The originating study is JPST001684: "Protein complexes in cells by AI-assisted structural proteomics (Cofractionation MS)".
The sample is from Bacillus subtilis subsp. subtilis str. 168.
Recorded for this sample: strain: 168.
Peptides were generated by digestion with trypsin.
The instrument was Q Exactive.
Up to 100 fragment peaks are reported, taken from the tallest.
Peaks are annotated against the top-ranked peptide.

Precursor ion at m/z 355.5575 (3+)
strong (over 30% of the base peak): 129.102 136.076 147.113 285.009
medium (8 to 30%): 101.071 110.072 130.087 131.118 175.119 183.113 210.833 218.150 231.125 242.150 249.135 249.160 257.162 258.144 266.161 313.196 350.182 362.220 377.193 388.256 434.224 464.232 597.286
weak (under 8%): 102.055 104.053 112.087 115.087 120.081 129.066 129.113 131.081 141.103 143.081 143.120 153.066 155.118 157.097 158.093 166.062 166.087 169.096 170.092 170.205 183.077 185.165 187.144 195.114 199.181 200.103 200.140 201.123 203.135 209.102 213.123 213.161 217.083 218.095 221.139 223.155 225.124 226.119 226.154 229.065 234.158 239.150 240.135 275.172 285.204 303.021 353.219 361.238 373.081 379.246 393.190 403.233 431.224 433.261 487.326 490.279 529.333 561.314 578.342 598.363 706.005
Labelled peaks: y1 147.113, y2 275.172, y3 388.256, y4 487.326, b2 266.161, b3 379.246, b5 578.342, y1-H2O 129.102, y1-NH3 130.087, y2-H2O 257.162, y2-NH3 258.144, b2-NH3 249.135, b3-H2O 361.238, b3-NH3 362.220, b4-NH3 433.261, b5-NH3 561.314, Q immonium 101.071, H immonium 110.072
Peptide call: KHLAQVLQK
Match probability: 99%
Mods: none | Formula: C48H85N15O12 | Precursor error: +0.4 ppm | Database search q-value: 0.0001 | From protein: Diacylglycerol kinase (dagK, O31502) | Residues: 19-27 | Protein's organism: Bacillus subtilis | Observed mass: 1063.651 Da | Order taken from the database: K1-H2, A4-Q5